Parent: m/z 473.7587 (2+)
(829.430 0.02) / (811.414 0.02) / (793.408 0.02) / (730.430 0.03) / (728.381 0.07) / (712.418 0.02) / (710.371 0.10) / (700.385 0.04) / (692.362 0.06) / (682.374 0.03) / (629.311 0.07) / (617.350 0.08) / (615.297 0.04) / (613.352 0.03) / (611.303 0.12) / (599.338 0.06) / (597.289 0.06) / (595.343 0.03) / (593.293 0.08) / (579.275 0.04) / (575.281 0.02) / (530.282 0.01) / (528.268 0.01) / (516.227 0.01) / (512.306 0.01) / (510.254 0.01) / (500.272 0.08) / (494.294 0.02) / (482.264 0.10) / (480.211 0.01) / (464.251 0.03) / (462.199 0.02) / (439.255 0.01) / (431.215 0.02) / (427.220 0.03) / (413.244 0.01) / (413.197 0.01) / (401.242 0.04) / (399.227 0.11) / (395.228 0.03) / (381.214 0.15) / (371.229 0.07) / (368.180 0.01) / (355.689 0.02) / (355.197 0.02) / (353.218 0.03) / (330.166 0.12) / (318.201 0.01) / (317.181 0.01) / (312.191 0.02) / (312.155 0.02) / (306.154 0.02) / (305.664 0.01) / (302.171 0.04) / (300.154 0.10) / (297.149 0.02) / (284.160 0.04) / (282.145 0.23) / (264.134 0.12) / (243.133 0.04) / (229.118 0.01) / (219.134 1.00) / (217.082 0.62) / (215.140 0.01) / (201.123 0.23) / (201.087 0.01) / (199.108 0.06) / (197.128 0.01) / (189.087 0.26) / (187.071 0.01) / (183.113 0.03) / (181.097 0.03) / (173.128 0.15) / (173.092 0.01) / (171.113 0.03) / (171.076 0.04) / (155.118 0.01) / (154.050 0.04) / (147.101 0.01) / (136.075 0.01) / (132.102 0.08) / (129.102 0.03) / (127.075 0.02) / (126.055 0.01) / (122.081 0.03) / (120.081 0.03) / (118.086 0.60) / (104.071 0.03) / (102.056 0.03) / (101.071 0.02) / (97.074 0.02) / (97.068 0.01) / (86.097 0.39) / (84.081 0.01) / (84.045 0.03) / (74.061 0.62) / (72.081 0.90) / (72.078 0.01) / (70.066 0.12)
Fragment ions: [(118.086, "y1 +V"), (219.134, "y2 +T"), (318.201, "y3 +V"), (617.350, "y6 +PTT"), (730.430, "y7 +L"), (217.082, "b2 +SE"), (330.166, "b3 +L"), (427.220, "b4 +P"), (528.268, "b5 +T"), (629.311, "b6 +T"), (728.381, "b7 +V"), (829.430, "b8 +T"), (201.123, "y2-H2O"), (401.242, "y4-H2O"), (599.338, "y6-H2O"), (712.418, "y7-H2O"), (312.155, "b3-H2O"), (510.254, "b5-H2O"), (611.303, "b6-H2O"), (710.371, "b7-H2O"), (811.414, "b8-H2O"), (189.087, "a2"), (302.171, "a3"), (399.227, "a4"), (500.272, "a5"), (700.385, "a7"), (171.113, "internal PT-CO"), (181.097, "internal PT-H2O"), (199.108, "internal PT"), (215.140, "internal EL-CO"), (243.133, "internal EL"), (282.145, "internal PTT-H2O"), (300.154, "internal PTT"), (312.191, "internal LPT"), (70.066, "immonium P"), (72.081, "immonium V"), (74.061, "immonium T"), (84.045, "immonium E-H2O"), (86.097, "immonium L/I"), (102.056, "immonium E")]
Best match: SELPTTVTV
Chance of being right: 0.99
Chemical formula: C41H71N9O16
Calculated mass: 945.5019 Da
Intensity explained: 77%
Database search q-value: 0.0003
Protein match: Nuclear respiratory factor 1 (NRF1, Q16656)
Residues the ladder does not order: S1-E2

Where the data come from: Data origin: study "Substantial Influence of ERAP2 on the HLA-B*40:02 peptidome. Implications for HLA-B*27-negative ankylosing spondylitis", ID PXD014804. The sample derives from Homo sapiens. Sample conditions: strain: HMy2.C1R transfected with HLA-B*40:02; material: B lymphoblastoid cells; extract: HLA class I-bound peptides (W6/32 immunoaffinity, acid elution). There was no protease digestion in this experiment. Data were collected with HCD fragmentation on Q Exactive.